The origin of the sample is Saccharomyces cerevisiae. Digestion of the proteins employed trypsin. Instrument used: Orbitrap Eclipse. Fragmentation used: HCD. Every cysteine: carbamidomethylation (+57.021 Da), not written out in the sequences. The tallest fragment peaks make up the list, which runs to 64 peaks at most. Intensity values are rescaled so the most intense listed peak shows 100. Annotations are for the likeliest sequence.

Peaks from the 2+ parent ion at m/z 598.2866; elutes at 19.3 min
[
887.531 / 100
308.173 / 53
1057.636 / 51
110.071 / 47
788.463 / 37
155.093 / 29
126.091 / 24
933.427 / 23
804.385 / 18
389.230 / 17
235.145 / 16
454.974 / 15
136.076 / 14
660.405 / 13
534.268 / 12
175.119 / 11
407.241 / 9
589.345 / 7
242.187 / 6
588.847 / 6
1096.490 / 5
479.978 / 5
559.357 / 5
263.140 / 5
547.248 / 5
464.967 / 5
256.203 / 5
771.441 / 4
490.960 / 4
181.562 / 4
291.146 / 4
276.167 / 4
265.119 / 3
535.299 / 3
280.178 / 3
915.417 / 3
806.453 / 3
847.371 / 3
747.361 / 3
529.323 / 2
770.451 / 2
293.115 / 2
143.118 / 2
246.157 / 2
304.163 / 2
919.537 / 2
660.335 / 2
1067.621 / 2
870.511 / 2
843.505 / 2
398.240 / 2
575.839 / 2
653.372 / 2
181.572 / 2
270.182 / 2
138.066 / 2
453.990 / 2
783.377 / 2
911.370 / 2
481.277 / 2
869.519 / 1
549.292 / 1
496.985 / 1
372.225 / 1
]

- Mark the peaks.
  m/z 175.119: y1 +R
m/z 304.163: y2 +E
m/z 547.248: y4 +NE
m/z 660.335: y5 +I
m/z 747.361: y6 +S
m/z 804.385: y7 +G
m/z 933.427: y8 +E
m/z 1096.490: y9 +Y
m/z 263.140: b2 +VY
m/z 915.417: y8-H2O
m/z 235.145: a2
m/z 136.076: imm Y

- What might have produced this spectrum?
  VYEGSINEER
Estimated confidence: secure, 99%

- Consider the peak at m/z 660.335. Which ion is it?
  m/z 660.335 represents y5, namely the last 5 residues (INEER), charge 1+.

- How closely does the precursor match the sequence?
  The calculated value is m/z 598.2831, and the resulting error is +5.8 ppm.

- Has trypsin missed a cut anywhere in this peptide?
  None were missed.

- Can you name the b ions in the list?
  b2.